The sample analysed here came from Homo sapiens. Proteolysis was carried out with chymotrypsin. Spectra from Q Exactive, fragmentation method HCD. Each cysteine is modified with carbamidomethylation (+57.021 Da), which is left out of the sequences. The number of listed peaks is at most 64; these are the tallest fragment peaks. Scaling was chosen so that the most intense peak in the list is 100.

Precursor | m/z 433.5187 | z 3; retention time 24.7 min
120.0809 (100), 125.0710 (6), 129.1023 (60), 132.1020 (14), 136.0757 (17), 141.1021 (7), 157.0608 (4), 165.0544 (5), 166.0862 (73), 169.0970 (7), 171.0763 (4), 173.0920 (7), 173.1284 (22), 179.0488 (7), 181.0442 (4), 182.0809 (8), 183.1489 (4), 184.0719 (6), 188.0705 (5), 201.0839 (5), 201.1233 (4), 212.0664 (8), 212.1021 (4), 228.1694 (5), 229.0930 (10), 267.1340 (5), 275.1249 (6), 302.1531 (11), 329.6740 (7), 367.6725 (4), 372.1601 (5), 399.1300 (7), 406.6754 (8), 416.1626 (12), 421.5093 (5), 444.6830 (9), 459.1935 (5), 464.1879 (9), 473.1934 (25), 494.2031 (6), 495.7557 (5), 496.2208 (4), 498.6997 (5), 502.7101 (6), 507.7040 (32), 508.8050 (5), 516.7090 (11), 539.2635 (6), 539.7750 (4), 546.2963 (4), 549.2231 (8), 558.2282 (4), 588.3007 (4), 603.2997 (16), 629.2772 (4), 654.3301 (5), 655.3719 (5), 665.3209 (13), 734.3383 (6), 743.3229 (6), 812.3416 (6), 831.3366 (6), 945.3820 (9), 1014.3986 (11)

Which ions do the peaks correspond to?
120.0809 (F immonium) | 136.0757 (Y immonium) | 166.0862 (y1) | 267.1340 (y2) | 444.6830 (b8 2+) | 464.1879 (b9-H2O 2+) | 473.1934 (b9 2+) | 496.2208 (b4) | 507.7040 (b10-H2O 2+) | 516.7090 (b10 2+) | 558.2282 (b11-H2O 2+) | 831.3366 (b7) | 945.3820 (b9) | 1014.3986 (b10-H2O)

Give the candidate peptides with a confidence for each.
1) SDHRYGDGGSTF (99%)